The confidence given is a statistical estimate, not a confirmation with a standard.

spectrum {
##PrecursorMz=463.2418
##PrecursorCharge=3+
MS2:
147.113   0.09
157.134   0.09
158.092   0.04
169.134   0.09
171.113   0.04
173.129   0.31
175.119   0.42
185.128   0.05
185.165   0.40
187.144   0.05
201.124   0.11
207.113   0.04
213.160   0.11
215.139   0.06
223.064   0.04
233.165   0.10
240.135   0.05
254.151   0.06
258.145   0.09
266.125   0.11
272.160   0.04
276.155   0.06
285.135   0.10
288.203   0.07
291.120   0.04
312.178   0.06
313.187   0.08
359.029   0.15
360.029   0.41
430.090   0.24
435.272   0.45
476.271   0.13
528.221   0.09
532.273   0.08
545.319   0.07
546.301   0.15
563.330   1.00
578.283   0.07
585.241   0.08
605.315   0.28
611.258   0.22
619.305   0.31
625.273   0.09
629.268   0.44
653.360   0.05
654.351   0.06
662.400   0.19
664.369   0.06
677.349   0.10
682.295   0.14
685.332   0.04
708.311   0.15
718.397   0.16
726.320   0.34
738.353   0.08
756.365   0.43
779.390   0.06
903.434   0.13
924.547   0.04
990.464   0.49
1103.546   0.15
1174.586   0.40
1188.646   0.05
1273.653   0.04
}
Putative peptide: AGHFDTPVQFLR, 0.99
Modified residues: none
Calculated mass: 1386.7044 Da
Explained intensity: 36%
Bonds covered: 8 of 11
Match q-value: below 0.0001
Species: Mus musculus
Observed mass: 1386.704 Da
Explained peaks: 158.092 [y1-NH3]; 175.119 [y1]; 266.125 [b3]; 288.203 [y2]; 435.272 [y3]; 528.221 [b5]; 545.319 [y4-H2O]; 546.301 [y4-NH3]; 563.330 [y4]; 611.258 [b6-H2O]; 629.268 [b6]; 662.400 [y5]; 708.311 [b7-H2O]; 726.320 [b7]

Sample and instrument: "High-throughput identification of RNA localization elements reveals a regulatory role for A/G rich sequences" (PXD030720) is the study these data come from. Biological source: Mus musculus. Experimental condition: material: RNA pull-down eluate from differentiated neuronal cell lysate; extract: desthiobiotinylated RNA affinity purification. The digest was prepared with trypsin. Mass spectrometer: Q Exactive HF. The software merged each recognised isotope cluster into one peak at charge 1.